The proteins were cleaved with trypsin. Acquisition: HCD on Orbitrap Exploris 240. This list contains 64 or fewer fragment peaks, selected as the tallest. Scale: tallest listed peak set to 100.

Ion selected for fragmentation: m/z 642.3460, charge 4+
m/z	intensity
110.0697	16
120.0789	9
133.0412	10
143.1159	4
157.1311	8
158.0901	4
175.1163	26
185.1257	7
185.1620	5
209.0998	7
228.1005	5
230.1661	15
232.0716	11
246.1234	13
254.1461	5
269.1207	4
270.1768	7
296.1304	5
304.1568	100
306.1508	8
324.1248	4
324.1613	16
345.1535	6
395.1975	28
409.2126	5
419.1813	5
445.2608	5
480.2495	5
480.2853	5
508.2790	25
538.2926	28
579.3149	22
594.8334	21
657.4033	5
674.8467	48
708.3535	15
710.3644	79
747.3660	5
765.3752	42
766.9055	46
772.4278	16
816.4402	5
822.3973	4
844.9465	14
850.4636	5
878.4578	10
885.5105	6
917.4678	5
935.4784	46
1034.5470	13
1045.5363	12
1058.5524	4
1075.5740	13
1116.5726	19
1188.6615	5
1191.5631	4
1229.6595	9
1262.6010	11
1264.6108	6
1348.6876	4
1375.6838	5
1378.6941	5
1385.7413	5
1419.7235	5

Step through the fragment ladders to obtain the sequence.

Precursor m/z 642.3460 at 4+ works out to 2565.355 Da neutral mass.

Stepping through the y ions from the C-terminus, beginning from water plus a proton (19.018):
y1 175.1163: +156.0985 = R
y2 304.1568: +129.0405 = E
y3 419.1813: +115.0245 = D
y(n) 1075.5740: +656.3927 = a gap (residues unknown)
y(n) 1188.6615: +113.0875 = L/I
y(n) 1348.6876: +160.0261 = C(+57.02)
y(n) 1419.7235: +71.0359 = A
Step from the last y ion to MH+: 1146.64 = a gap (residues unknown)

b series, read from the N-terminus, beginning at a proton (1.007):
b(n) 324.1613: +323.1540 = a gap that fits H + W (order open)
b(n) 395.1975: +71.0362 = A
b(n) 508.2790: +113.0815 = L/I
b(n) 579.3149: +71.0359 = A
b(n) 708.3535: +129.0386 = E
b(n) 765.3752: +57.0217 = G
b(n) 878.4578: +113.0826 = L/I
b(n) 935.4784: +57.0206 = G
b(n) 1034.5470: +99.0686 = V
b(n) 1378.6941: +344.1471 = a gap (residues unknown)

The complement of y 1419.7235 lies 113.10 from b 1034.5470: L/I

Together the steps give [323.1540]ALAEGLGVLAC(+57.02)L[656.3927]DER, with each open stretch written as its mass. Mass does not tell L from I, so L stands for either.

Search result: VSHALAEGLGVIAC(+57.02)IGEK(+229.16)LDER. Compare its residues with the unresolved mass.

VSH weighs 323.159, for the gap of 323.1540.
GEK(+229.16)L weighs 656.406, for the gap of 656.3927.
Calculated mass 2565.379 Da; observed 2565.355 Da.

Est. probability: 0.99
Marked peaks: {"175.12": "y1+", "304.16": "y2+", "419.18": "y3+", "445.26": "y5++", "1075.57": "y7+", "538.29": "y7++", "1188.66": "y8+", "594.83": "y8++", "1348.69": "y9+", "674.85": "y9++", "1419.72": "y10+", "710.36": "y10++", "766.91": "y11++", "816.44": "y12++", "844.95": "y13++", "324.16": "b3+", "395.20": "b4+", "508.28": "b5+", "579.31": "b6+", "708.35": "b7+", "765.38": "b8+", "878.46": "b9+", "935.48": "b10+", "1034.55": "b11+", "1378.69": "b14+", "158.09": "y1-NH3+", "1058.55": "y7-NH3+", "306.15": "b3-H2O+", "747.37": "b8-H2O+", "917.47": "b10-H2O+", "480.29": "a5+", "850.46": "a9+", "157.13": "int. AL-CO", "185.13": "int. AL", "209.10": "int. HA", "232.07": "int. AC(+57.02)", "270.18": "int. LGV", "296.13": "int. SHA", "345.15": "int. IAC(+57.02)", "409.21": "int. SHAL", "657.40": "int. IGEK(+229.16)", "110.07": "Imm-H", "133.04": "Imm-C(cam)", "230.17": "cleaved tag"}